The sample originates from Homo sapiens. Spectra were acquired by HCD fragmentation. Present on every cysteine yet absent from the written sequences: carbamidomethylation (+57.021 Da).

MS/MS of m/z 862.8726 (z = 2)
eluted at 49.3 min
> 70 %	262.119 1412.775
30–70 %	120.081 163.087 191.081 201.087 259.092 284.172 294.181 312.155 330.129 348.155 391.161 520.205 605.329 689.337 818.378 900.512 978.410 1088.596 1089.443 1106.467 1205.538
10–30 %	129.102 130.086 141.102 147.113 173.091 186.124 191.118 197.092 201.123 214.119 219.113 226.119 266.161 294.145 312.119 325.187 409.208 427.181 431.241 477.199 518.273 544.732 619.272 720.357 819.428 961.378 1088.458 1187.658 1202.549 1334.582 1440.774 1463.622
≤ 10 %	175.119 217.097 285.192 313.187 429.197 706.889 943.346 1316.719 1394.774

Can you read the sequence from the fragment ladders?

Charge 2+ and m/z 862.8726 put the neutral mass of the precursor at 1723.731 Da.

The y ladder begins at 19.018 (water plus a proton) and is read from the C-terminus:
y1 147.113: +128.095 = K
y2 284.172: +137.059 = H
y3 431.241: +147.069 = F
y4 518.273: +87.032 = S
y6 689.337: +171.064 = a gap that may be G + N (this step gives no order)
y7 818.378: +129.041 = E
y8 978.410: +160.032 = C(+57.02)
y9 1106.467: +128.057 = Q
y10 1205.538: +99.071 = V
y11 1334.582: +129.044 = E
y12 1463.622: +129.040 = E
Last y ion to whole peptide (MH+): 261.12 = a gap that may be F + N (this step gives no order)

b ladder as read from the N-terminus, with a proton (1.007) as the base:
b1 191.081: +190.074 = F with the terminal +43.01
b2 262.119: +71.038 = A
b3 391.161: +129.042 = E
b4 520.205: +129.044 = E
b5 619.272: +99.067 = V

Together the steps give (carb)-FAEEVQCE[gap 171.064]SFHK, with each open stretch written as its mass.

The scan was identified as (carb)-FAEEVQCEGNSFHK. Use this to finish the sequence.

GN weighs 171.064, for the gap of 171.064.
Whole peptide: calculated 1723.726 Da, measured 1723.731.

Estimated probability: 0.99
Peaks accounted for:
m/z 120.081: Imm-F
m/z 129.102: y1-18
m/z 130.086: y1-17
m/z 147.113: y1
m/z 163.087: a1
m/z 173.091: internal AE-28
m/z 191.081: b1
m/z 201.087: internal AE
m/z 259.092: internal EE
m/z 262.119: b2
m/z 266.161: y2-18
m/z 284.172: y2
m/z 312.119: internal AEE-18
m/z 330.129: internal AEE
m/z 391.161: b3
m/z 429.197: internal AEEV
m/z 431.241: y3
m/z 518.273: y4
m/z 520.205: b4
m/z 544.732: y9-18^2
m/z 619.272: b5
m/z 689.337: y6
m/z 818.378: y7
m/z 961.378: y8-17
m/z 978.410: y8
m/z 1088.458: y9-18
m/z 1089.443: y9-17
m/z 1106.467: y9
m/z 1205.538: y10
m/z 1334.582: y11
m/z 1463.622: y12